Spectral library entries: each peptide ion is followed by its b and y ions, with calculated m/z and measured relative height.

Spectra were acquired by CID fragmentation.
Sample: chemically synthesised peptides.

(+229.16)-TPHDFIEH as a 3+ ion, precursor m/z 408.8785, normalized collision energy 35
156.077	29	y_1
283.168	50	b_3^2
285.119	5	y_2
331.218	20	b_1
340.682	100	b_4^2
398.203	11	y_3
399.182	7	y_6^2
414.216	38	b_5^2
428.271	6	b_2
447.709	7	y_7^2
470.758	20	b_6^2
535.279	76	b_7^2
545.272	24	y_4
565.330	4	b_3
660.299	38	y_5
680.357	3	b_4
827.425	1	b_5

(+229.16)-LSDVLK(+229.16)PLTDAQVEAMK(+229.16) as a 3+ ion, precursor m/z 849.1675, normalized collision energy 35
289.680	1	y_3^2
343.254	28	b_1
376.276	39	y_1
403.736	2	y_5^2
430.286	17	b_2
467.765	1	y_6^2
503.284	3	y_7^2
507.316	13	y_2
545.313	46	b_3
557.865	68	b_6^2
560.797	4	y_8^2
578.353	24	y_3
606.392	7	b_7^2
611.321	2	y_9^2
644.382	16	b_4
662.934	11	b_8^2
667.863	7	y_10^2
707.396	38	y_4
713.458	23	b_9^2
716.389	8	y_11^2
757.466	18	b_5
770.971	100	b_10^2
806.464	57	y_5
870.519	31	b_12^2
895.018	10	y_12^2
920.053	20	b_13^2
934.523	9	y_6
951.560	14	y_13^2
984.575	34	b_14^2
1001.095	38	y_14^2
1005.560	55	y_7
1020.093	25	b_15^2
1058.608	8	y_15^2
1085.613	21	b_16^2
1102.124	18	y_16^2
1114.724	15	b_6
1120.587	8	y_8
1211.776	3	b_7
1221.635	13	y_9
1324.860	6	b_8
1334.719	1	y_10
1425.908	1	b_9
1431.771	30	y_11
1540.935	25	b_10

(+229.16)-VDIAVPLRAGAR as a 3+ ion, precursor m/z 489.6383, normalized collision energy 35
175.119	3	y_1
329.239	3	b_1
370.730	8	y_7^2
374.215	6	y_4
420.264	2	y_8^2
444.266	43	b_2
455.783	4	y_9^2
512.325	100	y_10^2
530.316	1	y_5
547.350	3	b_8^2
557.350	7	b_3
569.838	6	y_11^2
582.869	1	b_9^2
611.379	2	b_10^2
628.387	27	b_4
646.898	19	b_11^2
727.455	13	b_5
740.453	3	y_7

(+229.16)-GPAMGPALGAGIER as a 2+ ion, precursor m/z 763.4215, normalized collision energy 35
287.192	19	b_1
304.162	2	y_2
384.244	6	b_2
455.282	38	b_3
474.267	7	y_4
545.304	16	y_5
586.322	53	b_4
602.326	20	y_6
620.329	7	y_13^2
643.344	39	b_5
715.410	11	y_7
740.396	8	b_6
786.447	2	y_8
811.433	45	b_7
883.500	46	y_9
924.517	41	b_8
940.521	100	y_10
981.539	15	b_9
1052.576	22	b_10
1071.562	32	y_11
1109.598	20	b_11
1142.599	8	y_12
1222.682	15	b_12
1239.651	52	y_13
1351.724	46	b_13